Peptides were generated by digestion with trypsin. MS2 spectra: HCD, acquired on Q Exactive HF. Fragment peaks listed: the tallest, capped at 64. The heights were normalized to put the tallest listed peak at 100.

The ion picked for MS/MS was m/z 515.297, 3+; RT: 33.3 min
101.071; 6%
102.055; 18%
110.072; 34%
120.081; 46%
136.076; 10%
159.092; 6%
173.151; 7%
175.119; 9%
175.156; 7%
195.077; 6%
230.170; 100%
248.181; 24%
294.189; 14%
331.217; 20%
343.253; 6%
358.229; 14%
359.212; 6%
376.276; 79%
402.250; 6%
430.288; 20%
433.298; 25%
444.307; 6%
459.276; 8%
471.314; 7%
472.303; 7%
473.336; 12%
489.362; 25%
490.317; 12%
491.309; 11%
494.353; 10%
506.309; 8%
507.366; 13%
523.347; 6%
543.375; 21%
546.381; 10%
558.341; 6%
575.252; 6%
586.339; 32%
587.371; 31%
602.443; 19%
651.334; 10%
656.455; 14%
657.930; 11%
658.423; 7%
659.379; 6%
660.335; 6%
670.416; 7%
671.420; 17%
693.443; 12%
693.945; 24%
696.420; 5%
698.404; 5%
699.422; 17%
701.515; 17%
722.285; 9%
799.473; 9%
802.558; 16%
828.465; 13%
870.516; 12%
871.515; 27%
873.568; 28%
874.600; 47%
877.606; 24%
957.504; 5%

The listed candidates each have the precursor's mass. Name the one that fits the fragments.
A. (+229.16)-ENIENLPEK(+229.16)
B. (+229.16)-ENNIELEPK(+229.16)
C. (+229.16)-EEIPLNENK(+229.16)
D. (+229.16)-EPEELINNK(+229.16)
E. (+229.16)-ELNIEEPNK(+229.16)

Result: E, (+229.16)-ELNIEEPNK(+229.16).

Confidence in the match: 0.99
Fragment assignments: immonium E (102.055), tag ion (230.170), y3²⁺ (294.189), a1 (331.217), b1 (359.212), y1 (376.276), y2 (490.317), a3 (558.341), b3 (586.339), y3 (587.371), y4-H2O (698.404), b4 (699.422), b5 (828.465), b6 (957.504)